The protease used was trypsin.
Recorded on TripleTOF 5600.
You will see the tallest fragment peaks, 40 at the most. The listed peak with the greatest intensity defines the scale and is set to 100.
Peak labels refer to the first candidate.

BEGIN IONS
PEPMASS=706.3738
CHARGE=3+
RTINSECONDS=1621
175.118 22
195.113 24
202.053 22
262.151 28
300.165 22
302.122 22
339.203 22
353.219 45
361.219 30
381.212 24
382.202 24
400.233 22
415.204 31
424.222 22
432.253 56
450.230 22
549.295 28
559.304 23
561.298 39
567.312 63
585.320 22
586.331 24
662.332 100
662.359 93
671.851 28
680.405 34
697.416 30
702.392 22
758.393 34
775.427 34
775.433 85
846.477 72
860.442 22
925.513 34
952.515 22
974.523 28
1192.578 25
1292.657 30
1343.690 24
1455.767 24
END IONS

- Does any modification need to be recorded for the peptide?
  Yes. Modification(s): dioxidation on W10.

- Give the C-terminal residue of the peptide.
  Arginine, R.

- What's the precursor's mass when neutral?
  2116.100 Da, i.e. (m/z − 1.00728) × 3.

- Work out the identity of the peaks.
  y1 +R = 175.118 | y2 +S = 262.151 | y3 +V = 361.219 | y4 +A = 432.253 | y5 +E = 561.298 | y6 +T = 662.359 | y7 +L = 775.433 | y8 +A = 846.477 | y9 +Q = 974.523 | y10 +W[+31.9898] = 1192.578 | b6 = 585.320 | b9 +LQV = 925.513 | b13 = 1455.767 | y7-NH3 = 758.393 | b4-H2O = 381.212 | b6-H2O = 567.312 | b7-H2O = 680.405

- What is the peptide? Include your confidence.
  EVGLSVLQVW[+31.9898]QALTEAVSR (prob. 0.90)

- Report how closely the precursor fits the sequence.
  The calculated m/z equals 706.3794; accordingly, the error equals -8.0 ppm.

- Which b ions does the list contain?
  b6, b9 and b13.